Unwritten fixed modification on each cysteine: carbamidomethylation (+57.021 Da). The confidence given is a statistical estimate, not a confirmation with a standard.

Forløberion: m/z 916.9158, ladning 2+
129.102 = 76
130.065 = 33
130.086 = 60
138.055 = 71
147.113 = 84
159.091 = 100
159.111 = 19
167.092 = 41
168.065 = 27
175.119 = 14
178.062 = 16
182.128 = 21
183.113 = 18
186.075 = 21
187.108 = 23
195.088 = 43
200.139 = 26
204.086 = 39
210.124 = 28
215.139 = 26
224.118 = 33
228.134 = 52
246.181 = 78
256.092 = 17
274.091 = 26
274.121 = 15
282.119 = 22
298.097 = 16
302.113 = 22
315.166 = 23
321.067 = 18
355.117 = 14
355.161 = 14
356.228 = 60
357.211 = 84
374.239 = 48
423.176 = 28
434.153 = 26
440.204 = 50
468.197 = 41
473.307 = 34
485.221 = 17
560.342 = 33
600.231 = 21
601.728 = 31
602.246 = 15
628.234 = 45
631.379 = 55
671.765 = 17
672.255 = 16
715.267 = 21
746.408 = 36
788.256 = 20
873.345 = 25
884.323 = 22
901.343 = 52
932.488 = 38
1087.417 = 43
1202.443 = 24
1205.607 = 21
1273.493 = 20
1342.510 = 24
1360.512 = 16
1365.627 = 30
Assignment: WSGHCCLWDASVQVK [0.99]
Mods: only the fixed ones
Formula: C80H117N23O23S2
Precursor error: +2.0 ppm
Matched intensity: 76%
Organism: Homo sapiens
Specificity: one end was not made by the enzyme
Fragment assignments: 147.113 [y1]; 246.181 [y2]; 374.239 [y3]; 473.307 [y4]; 560.342 [y5]; 631.379 [y6]; 746.408 [y7]; 932.488 [y8]; 1205.607 [y10]; 1365.627 [y11]; 274.121 [b2]; 468.197 [b4]; 628.234 [b5]; 788.256 [b6]; 901.343 [b7]; 1087.417 [b8]; 1202.443 [b9]; 601.728 [b9^2]; 1273.493 [b10]; 1360.512 [b11]; 129.102 [y1-H2O]; 130.086 [y1-NH3]; 356.228 [y3-H2O]; 357.211 [y3-NH3]; 1342.510 [b11-H2O]; 671.765 [b11-H2O^2]; 440.204 [a4]; 600.231 [a5]; 873.345 [a7]; 159.111 [internal SV-CO]; 167.092 [internal GH-CO]; 187.108 [internal SV]; 195.088 [internal GH]; 200.139 [internal VQ-CO]; 228.134 [internal VQ]; 282.119 [internal SGH]; 298.097 [internal HC]; 302.113 [internal WD]; 315.166 [internal SVQ]; 321.067 [internal CC]; 355.117 [internal GHC]; 434.153 [internal CCL]; 159.091 [immonium W]

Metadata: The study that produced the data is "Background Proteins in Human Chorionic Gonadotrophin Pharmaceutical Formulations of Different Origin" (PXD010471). The sample material stems from Homo sapiens. The digesting enzyme was trypsin. The fragmentation method was HCD, and the measurements were made on Q Exactive.